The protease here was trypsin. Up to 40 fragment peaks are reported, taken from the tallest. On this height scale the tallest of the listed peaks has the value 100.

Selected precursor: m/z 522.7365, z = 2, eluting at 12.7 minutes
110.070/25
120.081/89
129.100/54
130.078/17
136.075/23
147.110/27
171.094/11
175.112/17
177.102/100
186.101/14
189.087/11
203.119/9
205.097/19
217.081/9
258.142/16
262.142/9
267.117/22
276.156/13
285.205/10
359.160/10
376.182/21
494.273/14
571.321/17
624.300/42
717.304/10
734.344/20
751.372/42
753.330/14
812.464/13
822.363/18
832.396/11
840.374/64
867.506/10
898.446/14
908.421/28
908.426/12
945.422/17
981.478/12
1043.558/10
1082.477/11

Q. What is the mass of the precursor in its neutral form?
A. Using (m/z − 1.00728) × 2, the mass is 1043.458 Da.

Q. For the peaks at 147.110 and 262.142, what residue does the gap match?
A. The two peaks differ by 115.032; this matches aspartate (D), residue mass 115.027.

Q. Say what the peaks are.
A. 147.110 y1 | 262.142 y2 | 376.182 y3 | 624.300 y5 | 753.330 y6 | 840.374 y7 | 205.097 b2 | 359.160 y3-NH3 | 822.363 y7-H2O | 177.102 a2 | 189.087 int. SE-CO | 217.081 int. SE | 120.081 imm(F)

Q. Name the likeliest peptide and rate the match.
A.
  GFSETFNDK (confident, 99%)

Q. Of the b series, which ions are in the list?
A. b2.

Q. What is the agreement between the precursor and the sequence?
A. With a calculated m/z of 522.7353, the error comes to +2.4 ppm.